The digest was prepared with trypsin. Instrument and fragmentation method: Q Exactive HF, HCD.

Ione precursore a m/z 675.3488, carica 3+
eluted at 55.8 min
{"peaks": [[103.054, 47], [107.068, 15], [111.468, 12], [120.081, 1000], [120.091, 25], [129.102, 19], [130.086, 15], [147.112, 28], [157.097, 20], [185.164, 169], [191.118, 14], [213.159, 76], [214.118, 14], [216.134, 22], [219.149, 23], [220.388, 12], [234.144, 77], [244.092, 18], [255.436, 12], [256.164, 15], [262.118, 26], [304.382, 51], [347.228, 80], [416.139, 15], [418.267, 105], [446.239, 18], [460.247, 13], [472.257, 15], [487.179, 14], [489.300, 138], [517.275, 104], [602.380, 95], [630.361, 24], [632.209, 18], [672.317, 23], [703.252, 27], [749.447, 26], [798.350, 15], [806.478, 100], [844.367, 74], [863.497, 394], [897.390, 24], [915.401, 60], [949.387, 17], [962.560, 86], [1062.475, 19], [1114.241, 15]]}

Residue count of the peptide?
The peptide is 21 residues long.

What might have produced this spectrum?
IVDTN[+0.9840]GAGDAFVGGFLAALSK [90%]

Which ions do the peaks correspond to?
120.081	immonium F
863.497	y9
185.164	a2
489.300	y5
418.267	y4
806.478	y8
602.380	y6
962.560	y10
347.228	y3
234.144	y2
213.159	b2
844.367	b9
915.401	b10
147.112	y1
262.118	int(GGF)
749.447	y7
897.390	b10-H2O
672.317	b7
216.134	y2-H2O
157.097	int(VG)
129.102	y1-H2O
1062.475	b11
244.092	int(N[+0.9840]GA)
130.086	y1-NH3
256.164	int(LAA)
214.118	int(VGG)

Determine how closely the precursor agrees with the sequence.
Taking 675.3494 as the calculated m/z, the error equals -0.8 ppm.

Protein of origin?
Adenosine kinase (PCOR1329_LOCUS63389, A0ABN9W2A8, Prorocentrum cordatum), residues 290 to 310 (not unique: other genes encoding it, 4).

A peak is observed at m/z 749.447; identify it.
m/z 749.447 is labelled y7, which refers to the last 7 residues (FLAALSK), charge 1+.

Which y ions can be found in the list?
y1, y2, y3, y4, y5, y6, y7, y8, y9 and y10.